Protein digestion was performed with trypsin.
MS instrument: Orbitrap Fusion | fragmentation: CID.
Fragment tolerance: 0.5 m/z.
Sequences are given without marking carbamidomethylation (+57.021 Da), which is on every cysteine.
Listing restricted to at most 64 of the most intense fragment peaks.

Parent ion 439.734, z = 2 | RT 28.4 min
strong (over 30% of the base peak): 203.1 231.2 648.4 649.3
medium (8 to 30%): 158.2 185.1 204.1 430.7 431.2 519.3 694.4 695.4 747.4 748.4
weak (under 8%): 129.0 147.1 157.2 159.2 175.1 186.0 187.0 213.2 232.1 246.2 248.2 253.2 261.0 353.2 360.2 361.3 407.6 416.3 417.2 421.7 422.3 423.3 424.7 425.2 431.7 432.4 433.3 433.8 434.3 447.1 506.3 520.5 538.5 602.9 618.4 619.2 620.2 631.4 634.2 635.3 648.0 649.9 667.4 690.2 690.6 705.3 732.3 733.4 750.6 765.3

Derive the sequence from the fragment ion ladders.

The precursor ion at m/z 439.734 carries charge 2+, so its neutral mass is 877.453 Da.

y series (read from the C-terminus; start 19.018, water plus a proton):
y2 248.2: +229.2 = a gap that could be D + N, or K/Q + T
y3 361.3: +113.1 = L/I
y5 519.3: +158.0 = a gap that could be A + S, or G + T
y6 648.4: +129.1 = E
y7 747.4: +99.0 = V
Whole peptide (MH+) minus the last y ion: 131.1 = M

b series | from N-terminus | start H+ (1.007):
b2 231.2: +230.2 = a gap that could be D + D, or E + T, or M + V
b3 360.2: +129.0 = E
b 732.3: +372.1 = possibly W + W
From: last b ion; to: whole peptide (MH+ - H2O); difference: 128.2 = K/Q

Given the precursor mass, the b ion at 732.3 and the y ion at 248.2 break bonds that are 101.0 apart: T

These singly charged ions give only part of the sequence: MVE[158.0 Da]LT(K/Q). L is written for L/I.

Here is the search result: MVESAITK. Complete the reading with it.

- SA: calculated 158.069, observed 158.0
Total: 877.458 Da calculated, 877.453 Da from the precursor.

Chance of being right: 99%
Explained peaks:
y6 648.4
a2 203.1
b2 231.2
y6 M+1 649.3
parent-18^2 430.7
y7 747.4
y5 519.3
y7 M+1 748.4
b3 360.2
b7 732.3
y2 248.2
y3 361.3
y5 M+1 520.5
b7 M+1 733.4